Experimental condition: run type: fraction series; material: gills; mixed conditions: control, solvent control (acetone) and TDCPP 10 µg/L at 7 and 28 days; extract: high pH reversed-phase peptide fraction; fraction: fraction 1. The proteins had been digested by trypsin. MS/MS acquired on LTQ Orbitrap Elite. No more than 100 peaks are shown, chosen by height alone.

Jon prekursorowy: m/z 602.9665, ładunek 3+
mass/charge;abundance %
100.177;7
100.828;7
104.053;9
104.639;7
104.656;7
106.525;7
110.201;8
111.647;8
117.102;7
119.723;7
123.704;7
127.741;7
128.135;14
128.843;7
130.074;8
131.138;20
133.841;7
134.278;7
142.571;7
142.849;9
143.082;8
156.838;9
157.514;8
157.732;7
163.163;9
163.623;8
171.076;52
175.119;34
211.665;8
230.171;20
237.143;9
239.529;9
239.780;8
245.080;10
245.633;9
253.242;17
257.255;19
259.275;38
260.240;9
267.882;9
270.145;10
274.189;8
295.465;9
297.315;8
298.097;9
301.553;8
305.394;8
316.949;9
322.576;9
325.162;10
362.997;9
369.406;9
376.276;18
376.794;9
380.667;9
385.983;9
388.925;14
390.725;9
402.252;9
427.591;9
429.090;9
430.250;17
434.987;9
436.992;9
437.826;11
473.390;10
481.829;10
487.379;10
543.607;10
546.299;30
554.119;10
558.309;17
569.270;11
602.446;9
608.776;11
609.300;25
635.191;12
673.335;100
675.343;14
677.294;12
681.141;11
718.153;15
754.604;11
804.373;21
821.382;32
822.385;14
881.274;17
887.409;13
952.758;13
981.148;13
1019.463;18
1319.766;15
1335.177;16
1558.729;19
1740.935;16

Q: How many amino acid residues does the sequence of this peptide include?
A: Length: 14 residues.

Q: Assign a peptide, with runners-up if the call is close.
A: {"(tmt)-AEQDMTNLEGTVNR": 0.99}

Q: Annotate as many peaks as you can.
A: 104.053 (immonium M), 128.135 (tag reporter), 131.138 (tag reporter), 175.119 (y(1)), 230.171 (intact tag), 402.252 (a(2)), 430.250 (b(2)), 546.299 (y(5)), 558.309 (b(3)), 673.335 (b(4)), 675.343 (y(6)), 804.373 (b(5)), 887.409 (b(6)-H2O), 1019.463 (b(7))

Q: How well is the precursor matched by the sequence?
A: That is an error of -0.2 ppm, since the calculated m/z is 602.9666.

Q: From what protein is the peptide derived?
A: Leucine-rich repeat flightless-interacting protein 2 (MGAL_10B093746, A0A8B6DWI0), residues 311 to 324.